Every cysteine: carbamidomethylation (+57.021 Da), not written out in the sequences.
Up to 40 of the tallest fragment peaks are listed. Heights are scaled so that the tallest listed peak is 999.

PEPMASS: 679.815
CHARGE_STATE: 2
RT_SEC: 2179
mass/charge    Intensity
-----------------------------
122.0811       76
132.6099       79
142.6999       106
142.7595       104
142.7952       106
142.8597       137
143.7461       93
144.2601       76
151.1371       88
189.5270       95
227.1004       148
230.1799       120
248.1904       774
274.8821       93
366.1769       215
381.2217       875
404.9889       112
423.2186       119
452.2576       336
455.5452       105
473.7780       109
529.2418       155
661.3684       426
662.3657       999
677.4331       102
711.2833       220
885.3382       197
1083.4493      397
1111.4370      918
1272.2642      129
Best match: GR[Label:13C(6)]SECDSSPEPK[Label:2H(4)] - 80%
Fragment matches:
mz,ion
151.14,y_1
248.19,y_2
711.28,b_6
885.34,b_8
1111.44,b_10
230.18,y_2-H2O
1083.45,a_10

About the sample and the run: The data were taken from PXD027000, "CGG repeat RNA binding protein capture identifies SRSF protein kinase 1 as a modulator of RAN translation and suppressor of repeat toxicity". Taxon: Homo sapiens. Digestion of the proteins employed trypsin. Setup: Orbitrap Fusion, HCD.